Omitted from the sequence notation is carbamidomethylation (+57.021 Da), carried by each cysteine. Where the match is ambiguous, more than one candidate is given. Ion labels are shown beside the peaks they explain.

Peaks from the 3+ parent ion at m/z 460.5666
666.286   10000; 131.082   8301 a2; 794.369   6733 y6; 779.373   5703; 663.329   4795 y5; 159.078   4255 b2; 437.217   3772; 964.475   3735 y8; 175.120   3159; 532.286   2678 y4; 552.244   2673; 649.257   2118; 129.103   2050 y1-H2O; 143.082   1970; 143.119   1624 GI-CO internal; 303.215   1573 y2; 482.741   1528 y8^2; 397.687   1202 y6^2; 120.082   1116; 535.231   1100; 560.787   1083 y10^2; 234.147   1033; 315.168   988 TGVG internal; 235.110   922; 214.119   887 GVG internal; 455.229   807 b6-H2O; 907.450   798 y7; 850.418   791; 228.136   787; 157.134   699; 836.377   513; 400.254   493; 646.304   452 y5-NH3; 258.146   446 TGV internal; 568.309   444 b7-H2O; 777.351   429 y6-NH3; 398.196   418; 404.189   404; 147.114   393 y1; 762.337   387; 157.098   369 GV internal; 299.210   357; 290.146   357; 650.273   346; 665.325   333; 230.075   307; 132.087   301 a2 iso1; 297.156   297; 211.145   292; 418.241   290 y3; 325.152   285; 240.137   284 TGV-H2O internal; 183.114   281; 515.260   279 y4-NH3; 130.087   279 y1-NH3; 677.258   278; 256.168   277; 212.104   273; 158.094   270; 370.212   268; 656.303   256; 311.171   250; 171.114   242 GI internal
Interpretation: SATGVGIMMNDRK
Assignment confidence: near certain
PTMs: none; Molecular formula: C55H98N18O19S2; Intensity explained: 52%; Measured neutral mass: 1378.678 Da; Order taken from the database: S1-A2, G4-V5

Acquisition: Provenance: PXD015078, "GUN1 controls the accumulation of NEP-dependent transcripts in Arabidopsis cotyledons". Origin (species): Arabidopsis thaliana. The sample: strain: Col-0; genotype: wild type; material: seedlings (cotyledons); treatment: lincomycin; time: 6 days after sowing; extract: soluble protein fraction. Digestion was done with trypsin. These spectra were measured on Q Exactive.